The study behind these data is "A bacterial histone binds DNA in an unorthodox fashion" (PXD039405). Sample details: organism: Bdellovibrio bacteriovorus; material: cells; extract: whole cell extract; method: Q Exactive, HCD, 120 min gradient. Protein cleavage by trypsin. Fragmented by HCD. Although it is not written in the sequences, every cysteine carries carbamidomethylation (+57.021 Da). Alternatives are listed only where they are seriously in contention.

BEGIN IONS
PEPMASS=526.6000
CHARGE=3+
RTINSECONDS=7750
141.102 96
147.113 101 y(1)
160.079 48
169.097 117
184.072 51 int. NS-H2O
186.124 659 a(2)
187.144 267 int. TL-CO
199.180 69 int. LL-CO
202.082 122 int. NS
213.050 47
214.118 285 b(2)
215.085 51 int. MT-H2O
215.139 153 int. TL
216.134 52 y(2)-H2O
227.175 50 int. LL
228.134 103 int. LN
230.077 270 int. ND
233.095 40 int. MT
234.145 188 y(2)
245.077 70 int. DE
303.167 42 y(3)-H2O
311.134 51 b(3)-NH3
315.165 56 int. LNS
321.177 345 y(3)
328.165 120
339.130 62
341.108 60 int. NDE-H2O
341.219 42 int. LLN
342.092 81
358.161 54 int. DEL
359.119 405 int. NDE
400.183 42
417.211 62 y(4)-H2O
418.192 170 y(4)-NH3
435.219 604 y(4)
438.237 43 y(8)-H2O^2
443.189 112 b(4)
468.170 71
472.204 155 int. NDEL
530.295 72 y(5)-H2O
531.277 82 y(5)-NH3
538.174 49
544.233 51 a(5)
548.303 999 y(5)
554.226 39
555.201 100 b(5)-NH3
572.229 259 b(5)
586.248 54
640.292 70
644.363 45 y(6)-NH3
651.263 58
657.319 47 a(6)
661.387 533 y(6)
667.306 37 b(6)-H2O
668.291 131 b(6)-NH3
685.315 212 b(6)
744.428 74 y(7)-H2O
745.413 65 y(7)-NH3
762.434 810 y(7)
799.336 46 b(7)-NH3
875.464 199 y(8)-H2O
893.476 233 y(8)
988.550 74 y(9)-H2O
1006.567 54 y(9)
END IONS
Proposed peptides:
* NVNDELMTLLNSSK 99%
Modified residues: none | Monoisotopic mass: 1576.7767 Da | Mass error: +0.9 ppm | Share of listed intensity explained: 90% | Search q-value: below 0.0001 | Source protein: Iron-containing redox enzyme family protein (Bd2464, Q6MKD5) | Protein positions: 6-19 | Precursor neutral mass: 1576.778 Da | Order not fixed by the main ion series: N1-V2, N3-D4